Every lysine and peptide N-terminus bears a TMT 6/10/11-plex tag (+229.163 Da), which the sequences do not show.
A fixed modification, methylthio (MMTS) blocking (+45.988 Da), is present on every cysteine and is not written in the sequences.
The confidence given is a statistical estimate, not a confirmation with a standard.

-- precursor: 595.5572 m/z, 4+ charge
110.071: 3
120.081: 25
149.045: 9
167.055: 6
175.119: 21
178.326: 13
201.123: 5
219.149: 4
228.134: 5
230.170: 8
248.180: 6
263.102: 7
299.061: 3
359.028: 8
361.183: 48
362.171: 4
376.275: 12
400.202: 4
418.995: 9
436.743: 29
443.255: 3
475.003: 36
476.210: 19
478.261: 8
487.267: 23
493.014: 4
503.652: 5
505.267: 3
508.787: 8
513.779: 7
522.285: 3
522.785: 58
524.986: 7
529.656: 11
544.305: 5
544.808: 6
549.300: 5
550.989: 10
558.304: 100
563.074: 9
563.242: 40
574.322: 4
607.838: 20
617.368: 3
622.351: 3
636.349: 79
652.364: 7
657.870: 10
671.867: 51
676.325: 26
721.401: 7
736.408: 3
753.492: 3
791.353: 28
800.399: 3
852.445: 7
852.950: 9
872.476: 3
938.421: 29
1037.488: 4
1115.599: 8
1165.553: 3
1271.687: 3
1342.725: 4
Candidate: RGTGGVDTAAVGAVFDISN(+0.98)ADR
Confidence: almost certain, 98%
Modifications: deamidation on N19; Formula: C97[13C]4H164N29[15N]O36; Monoisotopic mass: 2378.2029 Da; Mass error: -1.3 ppm; Protein: Creatine kinase M-type (Ckm, P07310); Protein positions: 320-341; Protein's organism: Mus musculus; Order not shown by the fragments: R1-D7, A20-D21
Peak annotations: 120.081 (F immonium); 175.119 (y1); 201.123 (IS internal); 228.134 (AVG internal); 230.170 (whole tag); 263.102 (FD internal); 361.183 (y3); 362.171 (VFD internal); 436.743 (b7++); 476.210 (y4); 478.261 (b8-H2O++); 487.267 (b8++); 513.779 (b9-H2O++); 522.785 (b9++); 549.300 (b10-H2O++); 558.304 (b10++); 563.242 (y5); 607.838 (b11++); 636.349 (b12++); 671.867 (b13++); 676.325 (y6); 721.401 (b14++); 791.353 (y7); 852.445 (b16++); 852.950 (b16++ 13C); 872.476 (b7); 938.421 (y8); 1037.488 (y9); 1115.599 (b10); 1165.553 (y11); 1271.687 (b12); 1342.725 (b13)

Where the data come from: The sample was obtained from Mus musculus. Conditions of this sample: strain: C57BL/6J; material: quadriceps muscle; extract: TiO2 phosphopeptide enrichment (acetyl-lysine flow-through); sex: male; mixed groups: young, aged, aged + Corylin, pooled reference. enzyme=trypsin. What were the spectra measured on? Orbitrap Fusion Lumos.